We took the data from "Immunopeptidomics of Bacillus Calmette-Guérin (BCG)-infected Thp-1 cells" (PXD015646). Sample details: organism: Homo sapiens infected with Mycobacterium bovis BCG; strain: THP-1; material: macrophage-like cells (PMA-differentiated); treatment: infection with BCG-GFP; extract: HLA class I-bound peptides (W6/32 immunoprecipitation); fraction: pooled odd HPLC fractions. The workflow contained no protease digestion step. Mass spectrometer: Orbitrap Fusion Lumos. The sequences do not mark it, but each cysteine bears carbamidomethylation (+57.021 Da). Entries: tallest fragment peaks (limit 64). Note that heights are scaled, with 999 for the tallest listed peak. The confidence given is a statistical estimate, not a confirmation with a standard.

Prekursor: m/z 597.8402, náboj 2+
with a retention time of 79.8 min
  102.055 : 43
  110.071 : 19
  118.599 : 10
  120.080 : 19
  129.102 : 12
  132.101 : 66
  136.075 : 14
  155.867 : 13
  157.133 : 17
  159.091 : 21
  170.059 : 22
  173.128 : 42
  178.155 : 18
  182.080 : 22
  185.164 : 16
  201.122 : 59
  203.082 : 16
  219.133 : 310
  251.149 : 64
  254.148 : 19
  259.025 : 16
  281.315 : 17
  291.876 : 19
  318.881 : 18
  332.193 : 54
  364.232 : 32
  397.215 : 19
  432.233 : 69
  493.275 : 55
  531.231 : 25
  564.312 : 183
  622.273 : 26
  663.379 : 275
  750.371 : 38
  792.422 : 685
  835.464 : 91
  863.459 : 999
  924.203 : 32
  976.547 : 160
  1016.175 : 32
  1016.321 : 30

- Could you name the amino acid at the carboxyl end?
  That is leucine or isoleucine (L/I).

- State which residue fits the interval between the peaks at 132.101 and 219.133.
  The spacing of 87.032 matches serine (S), whose residue mass is 87.032.

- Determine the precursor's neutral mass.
  Neutral mass: 1193.666 Da; formula: (m/z − 1.00728) × 2.

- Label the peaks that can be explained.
  m/z 132.10: y1
m/z 219.13: y2
m/z 251.15: b2
m/z 364.23: b3
m/z 493.28: b4
m/z 564.31: b5
m/z 663.38: b6
m/z 332.19: b6++
m/z 792.42: b7
m/z 863.46: b8
m/z 432.23: b8++
m/z 976.55: b9
m/z 201.12: y2-H2O
m/z 835.46: a8
m/z 102.06: imm(E)
m/z 110.07: imm(H)

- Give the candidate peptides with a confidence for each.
  1) HLIEAVEAISL (99%)

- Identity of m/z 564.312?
  The identity of the m/z 564.312 peak is b5: the first 5 residues (HLIEA), charge 1+.

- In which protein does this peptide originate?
  Rab3 GTPase-activating protein non-catalytic subunit (RAB3GAP2, Q9H2M9, Homo sapiens), residues 1380 to 1390.

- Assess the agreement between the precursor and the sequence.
  Referenced to the computed m/z of 597.8401, the error is +0.2 ppm.

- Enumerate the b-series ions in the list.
  b2, b3, b4, b5, b6, b7, b8 and b9.